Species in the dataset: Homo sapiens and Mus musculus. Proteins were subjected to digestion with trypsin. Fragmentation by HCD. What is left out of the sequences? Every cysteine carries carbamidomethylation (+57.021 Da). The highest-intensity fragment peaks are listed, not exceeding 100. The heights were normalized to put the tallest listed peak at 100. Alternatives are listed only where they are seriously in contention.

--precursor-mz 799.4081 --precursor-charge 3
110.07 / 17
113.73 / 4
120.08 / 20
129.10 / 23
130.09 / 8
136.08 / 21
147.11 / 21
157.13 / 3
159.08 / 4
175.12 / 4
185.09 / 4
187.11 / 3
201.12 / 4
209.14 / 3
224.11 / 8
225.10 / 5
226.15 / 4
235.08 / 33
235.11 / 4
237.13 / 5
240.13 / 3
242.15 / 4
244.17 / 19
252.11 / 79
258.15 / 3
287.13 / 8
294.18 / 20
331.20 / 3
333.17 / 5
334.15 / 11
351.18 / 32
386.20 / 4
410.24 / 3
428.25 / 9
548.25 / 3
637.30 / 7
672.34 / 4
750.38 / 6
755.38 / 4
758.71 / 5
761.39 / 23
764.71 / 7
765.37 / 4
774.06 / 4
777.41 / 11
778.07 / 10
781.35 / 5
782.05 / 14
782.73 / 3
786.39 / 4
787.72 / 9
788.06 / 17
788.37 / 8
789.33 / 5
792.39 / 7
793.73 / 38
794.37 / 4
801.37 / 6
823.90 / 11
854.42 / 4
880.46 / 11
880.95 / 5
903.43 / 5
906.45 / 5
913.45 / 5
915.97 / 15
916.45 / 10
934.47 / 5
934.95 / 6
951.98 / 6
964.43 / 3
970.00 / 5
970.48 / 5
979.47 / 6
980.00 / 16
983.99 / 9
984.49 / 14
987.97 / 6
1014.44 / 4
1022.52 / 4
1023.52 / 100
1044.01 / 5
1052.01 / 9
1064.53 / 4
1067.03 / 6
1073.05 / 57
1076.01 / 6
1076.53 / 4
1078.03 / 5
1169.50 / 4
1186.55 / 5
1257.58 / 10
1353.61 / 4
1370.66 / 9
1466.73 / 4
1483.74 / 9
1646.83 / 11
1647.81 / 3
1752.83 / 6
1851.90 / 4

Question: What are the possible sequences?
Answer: {"NHVSQAIYLLANRDESYQFK": "90%"}

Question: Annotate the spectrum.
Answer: {"110.07": "H immonium", "120.08": "F immonium", "129.10": "y1-H2O", "130.09": "y1-NH3", "136.08": "Y immonium", "147.11": "y1", "187.11": "internal-VS", "209.14": "internal-HV-CO", "224.11": "a2", "235.08": "b2-NH3", "237.13": "internal-HV", "252.11": "b2", "287.13": "internal-SQA", "294.18": "y2", "333.17": "b3-H2O", "334.15": "b3-NH3", "351.18": "b3", "386.20": "internal-VSQA", "548.25": "b5-H2O", "637.30": "b6", "672.34": "y5", "750.38": "b7", "761.39": "y19 3+", "793.73": "precursor-NH3 3+", "801.37": "y6", "823.90": "y13 2+", "854.42": "b15-NH3 2+", "880.46": "y14 2+", "906.45": "b16 2+", "913.45": "b8", "915.97": "y15 2+", "979.47": "b17-NH3 2+", "980.00": "y16 2+", "1023.52": "y17 2+", "1052.01": "b18 2+", "1064.53": "y18-NH3 2+", "1073.05": "y18 2+", "1169.50": "y9-NH3", "1186.55": "y9", "1257.58": "y10", "1370.66": "y11", "1466.73": "y12-NH3", "1483.74": "y12", "1646.83": "y13"}